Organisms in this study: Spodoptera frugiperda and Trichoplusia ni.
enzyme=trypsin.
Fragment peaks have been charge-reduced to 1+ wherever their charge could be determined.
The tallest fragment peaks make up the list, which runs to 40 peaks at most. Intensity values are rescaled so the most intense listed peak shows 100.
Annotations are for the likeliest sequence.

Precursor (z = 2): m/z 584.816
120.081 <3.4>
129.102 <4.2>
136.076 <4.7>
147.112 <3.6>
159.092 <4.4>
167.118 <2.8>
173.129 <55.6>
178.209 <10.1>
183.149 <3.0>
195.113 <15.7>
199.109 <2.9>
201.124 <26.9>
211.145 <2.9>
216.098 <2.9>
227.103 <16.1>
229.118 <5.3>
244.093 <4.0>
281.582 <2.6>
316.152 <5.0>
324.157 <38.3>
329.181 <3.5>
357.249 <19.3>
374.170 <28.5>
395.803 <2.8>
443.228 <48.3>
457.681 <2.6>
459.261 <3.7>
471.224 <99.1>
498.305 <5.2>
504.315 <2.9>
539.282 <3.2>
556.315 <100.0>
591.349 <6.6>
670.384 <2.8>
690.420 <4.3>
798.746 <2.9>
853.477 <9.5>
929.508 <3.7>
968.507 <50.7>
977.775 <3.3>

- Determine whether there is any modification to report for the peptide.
  No modification to report.

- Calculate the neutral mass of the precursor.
  Mass (neutral) 1167.617 Da, computed as (m/z − 1.00728) × 2.

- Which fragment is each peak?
  - F immonium, 120.08
- y1-H2O+, 129.10
- Y immonium, 136.08
- y1+, 147.11
- a2+, 173.13
- b2+, 201.12
- b3+, 316.15
- y3+, 357.25
- y4+, 504.32
- y5+, 591.35
- y6+, 690.42
- y7+, 853.48
- y8+, 968.51

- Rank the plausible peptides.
  TVDYVSFPLK
Estimated confidence: very strong

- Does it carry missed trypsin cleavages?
  It has none.

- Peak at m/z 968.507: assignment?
  The signal at m/z 968.507 is annotated y8+: the last 8 residues (DYVSFPLK), charge 1+.

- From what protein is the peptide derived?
  U3 small nucleolar RNA-associated protein 14 homolog B (LOC113507675, A0A7E5WZR5, Trichoplusia ni), residues 123 to 132.

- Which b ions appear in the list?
  b2 and b3.